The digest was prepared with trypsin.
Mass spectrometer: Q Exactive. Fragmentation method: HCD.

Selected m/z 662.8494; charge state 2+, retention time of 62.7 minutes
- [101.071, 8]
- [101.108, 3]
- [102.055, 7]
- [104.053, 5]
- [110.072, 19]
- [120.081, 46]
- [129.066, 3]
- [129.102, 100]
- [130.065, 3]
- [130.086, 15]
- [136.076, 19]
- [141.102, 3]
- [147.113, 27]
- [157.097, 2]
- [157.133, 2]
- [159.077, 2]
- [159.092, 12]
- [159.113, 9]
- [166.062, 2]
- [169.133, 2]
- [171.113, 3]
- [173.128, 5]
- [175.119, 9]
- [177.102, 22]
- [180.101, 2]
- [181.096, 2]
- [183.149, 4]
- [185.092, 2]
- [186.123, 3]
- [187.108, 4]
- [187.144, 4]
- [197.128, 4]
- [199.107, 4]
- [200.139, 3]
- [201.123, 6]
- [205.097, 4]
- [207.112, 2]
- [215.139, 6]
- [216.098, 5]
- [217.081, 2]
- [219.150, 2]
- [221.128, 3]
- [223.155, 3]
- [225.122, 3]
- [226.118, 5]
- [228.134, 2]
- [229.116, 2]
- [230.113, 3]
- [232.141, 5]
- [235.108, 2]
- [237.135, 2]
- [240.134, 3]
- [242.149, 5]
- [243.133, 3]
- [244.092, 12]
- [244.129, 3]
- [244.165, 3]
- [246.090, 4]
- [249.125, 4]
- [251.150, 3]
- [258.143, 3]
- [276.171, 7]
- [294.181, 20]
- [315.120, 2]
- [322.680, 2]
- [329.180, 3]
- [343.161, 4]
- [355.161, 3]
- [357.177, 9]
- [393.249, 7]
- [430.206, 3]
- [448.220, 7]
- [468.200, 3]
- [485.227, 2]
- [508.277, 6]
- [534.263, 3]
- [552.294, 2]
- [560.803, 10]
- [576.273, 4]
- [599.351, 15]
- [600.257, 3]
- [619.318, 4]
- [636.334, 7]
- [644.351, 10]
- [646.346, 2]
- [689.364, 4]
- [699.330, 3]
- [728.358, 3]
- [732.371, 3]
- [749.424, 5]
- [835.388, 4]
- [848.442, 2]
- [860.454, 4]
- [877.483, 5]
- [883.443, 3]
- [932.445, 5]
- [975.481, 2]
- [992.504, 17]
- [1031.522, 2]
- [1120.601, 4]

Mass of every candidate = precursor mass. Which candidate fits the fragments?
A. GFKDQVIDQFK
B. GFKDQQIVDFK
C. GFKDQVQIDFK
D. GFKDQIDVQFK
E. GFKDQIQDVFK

GFKDQIQDVFK, listed as E. Totals of matched b and y ions: 11 for A, 12 for B, 11 for C, 13 for D and 16 for E.

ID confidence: 99%
Fragment ions: 147.113 -> y1, 294.181 -> y2, 393.249 -> y3, 508.277 -> y4, 636.334 -> y5, 749.424 -> y6, 877.483 -> y7, 992.504 -> y8, 1120.601 -> y9, 560.803 -> y9(2+), 205.097 -> b2, 448.220 -> b4, 576.273 -> b5, 689.364 -> b6, 932.445 -> b8, 1031.522 -> b9, 129.102 -> y1-H2O, 130.086 -> y1-NH3, 276.171 -> y2-H2O, 860.454 -> y7-NH3, 975.481 -> y8-NH3, 552.294 -> y9-NH3(2+), 430.206 -> b4-H2O, 177.102 -> a2, 343.161 -> internal QDV, 357.177 -> internal DQI, 101.071 -> immonium Q, 101.108 -> immonium K, 120.081 -> immonium F